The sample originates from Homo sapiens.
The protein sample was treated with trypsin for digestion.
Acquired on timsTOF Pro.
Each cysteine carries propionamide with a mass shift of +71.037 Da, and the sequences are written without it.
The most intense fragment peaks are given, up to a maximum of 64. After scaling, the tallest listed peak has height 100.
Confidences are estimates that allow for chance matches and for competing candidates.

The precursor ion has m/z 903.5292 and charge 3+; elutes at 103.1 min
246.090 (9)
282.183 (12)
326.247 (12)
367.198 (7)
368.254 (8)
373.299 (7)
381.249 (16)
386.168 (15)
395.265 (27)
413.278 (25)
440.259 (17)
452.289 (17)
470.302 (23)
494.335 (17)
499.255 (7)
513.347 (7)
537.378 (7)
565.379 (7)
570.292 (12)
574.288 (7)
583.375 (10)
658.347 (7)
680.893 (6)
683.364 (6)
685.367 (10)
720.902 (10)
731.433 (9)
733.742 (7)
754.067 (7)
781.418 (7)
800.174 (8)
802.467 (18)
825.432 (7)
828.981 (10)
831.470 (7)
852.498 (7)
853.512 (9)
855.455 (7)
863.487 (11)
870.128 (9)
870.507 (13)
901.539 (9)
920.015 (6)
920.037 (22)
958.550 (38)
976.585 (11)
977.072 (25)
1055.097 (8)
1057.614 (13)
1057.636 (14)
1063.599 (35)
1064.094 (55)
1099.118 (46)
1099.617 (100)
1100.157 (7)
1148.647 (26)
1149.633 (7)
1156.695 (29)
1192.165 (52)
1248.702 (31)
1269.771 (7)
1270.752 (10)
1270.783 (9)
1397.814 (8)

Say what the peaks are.
  731.433 y6
  802.467 y7
  901.539 y8
  958.550 y9
  1057.636 y10
  1156.695 y11
  1269.771 y12
  1397.814 y13
  863.487 y16++
  920.037 y17++
  976.585 y18++
  1063.599 y19++
  1099.118 y20++
  1148.647 y21++
  1192.165 y22++
  1248.702 y23++
  326.247 b3
  413.278 b4
  583.375 b6
  870.507 b8
  470.302 y4-H2O
  1055.097 y19-NH3++
  395.265 b4-H2O
  494.335 b5-H2O
  565.379 b6-H2O
  852.498 b8-H2O
  246.090 int(AC)
  386.168 int(QEQ)
  1064.094 y19++ isotope
  1099.617 y20++ isotope
  1270.783 y12 isotope

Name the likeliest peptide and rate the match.
VLLSVACILAQEQLVVGVADKDLLK
Reliability: 99%

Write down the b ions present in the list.
b3, b4, b6 and b8.

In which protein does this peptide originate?
Bifunctional coenzyme A synthase (COASY, Q13057), residues 209 to 233.